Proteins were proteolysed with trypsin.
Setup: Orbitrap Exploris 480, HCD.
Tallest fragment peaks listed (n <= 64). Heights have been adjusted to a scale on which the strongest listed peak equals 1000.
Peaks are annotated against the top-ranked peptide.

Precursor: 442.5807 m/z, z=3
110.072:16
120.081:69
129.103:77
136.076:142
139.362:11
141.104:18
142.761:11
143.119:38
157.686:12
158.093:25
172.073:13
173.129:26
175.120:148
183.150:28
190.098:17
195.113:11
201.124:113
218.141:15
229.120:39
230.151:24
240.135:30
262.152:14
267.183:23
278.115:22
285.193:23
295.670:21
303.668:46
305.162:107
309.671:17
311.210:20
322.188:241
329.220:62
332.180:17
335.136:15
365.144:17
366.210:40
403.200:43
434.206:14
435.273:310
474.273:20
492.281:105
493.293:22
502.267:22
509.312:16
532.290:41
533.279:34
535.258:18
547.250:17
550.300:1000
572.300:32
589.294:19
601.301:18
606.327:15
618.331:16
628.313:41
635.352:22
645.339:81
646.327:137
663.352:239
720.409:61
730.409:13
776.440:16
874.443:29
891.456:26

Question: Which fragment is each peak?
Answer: 550.300 -> y4 | 435.273 -> y3 | 322.188 -> y2 | 663.352 -> b6 | 175.120 -> y1 | 136.076 -> immonium Y | 646.327 -> b6-17 | 201.124 -> internal TV | 305.162 -> y2-17 | 492.281 -> b4 | 645.339 -> b6-18 | 120.081 -> immonium F | 329.220 -> b3 | 720.409 -> y6 | 303.668 -> b5(2+) | 532.290 -> y4-18 | 229.120 -> internal LD | 533.279 -> y4-17 | 874.443 -> b8-17 | 173.129 -> internal TV-28 | 891.456 -> b8 | 158.093 -> y1-17 | 230.151 -> b2 | 278.115 -> internal YN | 635.352 -> a6 | 311.210 -> b3-18 | 474.273 -> b4-18 | 589.294 -> b5-17 | 332.180 -> b6(2+) | 776.440 -> b7 | 606.327 -> b5 | 218.141 -> y3(2+) | 335.136 -> internal YNG | 434.206 -> internal VYNG | 172.073 -> internal NG

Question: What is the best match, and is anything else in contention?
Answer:
1. KTVYNGLDIFR, probability 0.99

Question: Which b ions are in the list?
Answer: b2, b3, b4, b5, b6, b7 and b8.

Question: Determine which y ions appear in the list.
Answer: y1, y2, y3, y4 and y6.

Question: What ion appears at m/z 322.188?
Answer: At m/z 322.188: y2, corresponding to the last 2 residues (FR), charge 1+.